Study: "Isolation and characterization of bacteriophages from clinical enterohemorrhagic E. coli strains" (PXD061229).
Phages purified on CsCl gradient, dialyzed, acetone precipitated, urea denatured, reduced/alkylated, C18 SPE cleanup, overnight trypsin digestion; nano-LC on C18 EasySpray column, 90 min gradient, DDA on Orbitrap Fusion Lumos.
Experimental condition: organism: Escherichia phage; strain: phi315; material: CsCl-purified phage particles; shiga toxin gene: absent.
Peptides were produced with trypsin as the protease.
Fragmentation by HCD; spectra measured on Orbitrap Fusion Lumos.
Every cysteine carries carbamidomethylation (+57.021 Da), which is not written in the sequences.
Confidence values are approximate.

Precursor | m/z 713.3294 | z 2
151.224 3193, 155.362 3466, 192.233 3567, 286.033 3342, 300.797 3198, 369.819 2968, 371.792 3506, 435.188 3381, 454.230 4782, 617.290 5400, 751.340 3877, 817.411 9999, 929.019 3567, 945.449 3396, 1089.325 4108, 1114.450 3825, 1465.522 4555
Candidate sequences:
1) ESTYQTVYGSYK - 85%
Mods: none
Calculated mass: 1424.6460 Da
Precursor error: -1.2 ppm
Bond coverage: 4 of 11
Precursor neutral mass: 1424.644 Da
Peptide ends: one end was not made by the enzyme
Residues the ladder does not order: E1-Y4, T6-V7, G9-K12
Labelled peaks:
mz,ion
454.230,y4
617.290,y5
817.411,y7
945.449,y8